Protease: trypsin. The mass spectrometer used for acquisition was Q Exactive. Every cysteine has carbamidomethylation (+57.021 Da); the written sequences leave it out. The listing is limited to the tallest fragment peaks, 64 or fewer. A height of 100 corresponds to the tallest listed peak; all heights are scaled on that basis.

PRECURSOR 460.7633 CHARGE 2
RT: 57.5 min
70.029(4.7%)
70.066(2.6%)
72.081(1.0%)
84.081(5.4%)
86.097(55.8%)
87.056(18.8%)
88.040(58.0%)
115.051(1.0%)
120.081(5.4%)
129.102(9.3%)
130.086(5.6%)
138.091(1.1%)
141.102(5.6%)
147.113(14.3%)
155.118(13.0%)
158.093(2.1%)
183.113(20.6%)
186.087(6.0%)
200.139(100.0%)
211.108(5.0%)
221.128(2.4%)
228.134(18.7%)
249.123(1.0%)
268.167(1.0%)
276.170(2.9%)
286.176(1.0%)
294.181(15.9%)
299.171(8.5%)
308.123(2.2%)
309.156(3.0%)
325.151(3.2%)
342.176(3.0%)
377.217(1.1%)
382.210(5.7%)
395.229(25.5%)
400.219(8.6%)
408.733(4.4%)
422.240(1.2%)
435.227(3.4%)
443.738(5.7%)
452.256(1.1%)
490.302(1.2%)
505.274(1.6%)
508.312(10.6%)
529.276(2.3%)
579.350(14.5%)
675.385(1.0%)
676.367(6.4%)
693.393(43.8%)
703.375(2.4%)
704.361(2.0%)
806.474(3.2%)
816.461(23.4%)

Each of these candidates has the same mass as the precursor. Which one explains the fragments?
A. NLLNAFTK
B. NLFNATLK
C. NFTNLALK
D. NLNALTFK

D
Matching the b and y ions to the spectrum gives 5 for A, 4 for B, 2 for C and 9 for D.

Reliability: almost certain, 99%
Peak identities: 147.113 y1; 294.181 y2; 395.229 y3; 508.312 y4; 579.350 y5; 693.393 y6; 806.474 y7; 228.134 b2; 342.176 b3; 129.102 y1-H2O; 130.086 y1-NH3; 276.170 y2-H2O; 377.217 y3-H2O; 490.302 y4-H2O; 675.385 y6-H2O; 676.367 y6-NH3; 211.108 b2-NH3; 325.151 b3-NH3; 87.056 a1; 200.139 a2; 158.093 internal NA-CO; 186.087 internal NA; 221.128 internal TF-CO; 249.123 internal TF; 268.167 internal ALT-H2O; 286.176 internal ALT; 299.171 internal LNA; 400.219 internal NALT; 84.081 imm K-NH3; 86.097 imm L/I; 120.081 imm F